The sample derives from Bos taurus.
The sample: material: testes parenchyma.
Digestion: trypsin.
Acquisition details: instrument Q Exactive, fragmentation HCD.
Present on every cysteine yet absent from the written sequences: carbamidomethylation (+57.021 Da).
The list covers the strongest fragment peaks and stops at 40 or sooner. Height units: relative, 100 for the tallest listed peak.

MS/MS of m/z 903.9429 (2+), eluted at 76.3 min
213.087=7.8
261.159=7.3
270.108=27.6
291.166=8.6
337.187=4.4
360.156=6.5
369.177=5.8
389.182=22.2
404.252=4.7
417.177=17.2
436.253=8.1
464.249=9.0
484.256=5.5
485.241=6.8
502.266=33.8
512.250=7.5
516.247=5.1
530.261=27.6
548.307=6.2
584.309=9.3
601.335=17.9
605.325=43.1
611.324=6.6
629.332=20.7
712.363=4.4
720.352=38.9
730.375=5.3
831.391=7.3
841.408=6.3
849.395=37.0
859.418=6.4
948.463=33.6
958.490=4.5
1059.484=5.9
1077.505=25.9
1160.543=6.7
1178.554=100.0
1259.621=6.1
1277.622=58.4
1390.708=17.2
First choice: GPDFLVTEVEN[+0.9840]GGSLGSK
Match confidence: high, 99%
Mods: deamidation on N11 | Intensity explained: 91% | Cleavages seen: 12 of 17 | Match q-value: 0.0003 | Order not shown by the fragments: G1-D3, G13-S14, G16-K18
Interpreted peaks: 291.166 -> y3+ +GSK; 404.252 -> y4+ +L; 548.307 -> y6+ +GS; 605.325 -> y7+ +G; 720.352 -> y8+ +N[+0.9840]; 849.395 -> y9+ +E; 948.463 -> y10+ +V; 1077.505 -> y11+ +E; 1178.554 -> y12+ +T; 1277.622 -> y13+ +V; 1390.708 -> y14+ +L; 270.108 -> b3+ +GPD; 417.177 -> b4+ +F; 530.261 -> b5+ +L; 629.332 -> b6+ +V; 730.375 -> b7+ +T; 859.418 -> b8+ +E; 958.490 -> b9+ +V; 831.391 -> y9-H2O+; 1160.543 -> y12-H2O+; 1259.621 -> y13-H2O+; 512.250 -> b5-H2O+; 611.324 -> b6-H2O+; 712.363 -> b7-H2O+; 841.408 -> b8-H2O+; 389.182 -> a4+; 502.266 -> a5+; 601.335 -> a6+; 213.087 -> internal-PD; 261.159 -> internal-FL; 360.156 -> internal-PDF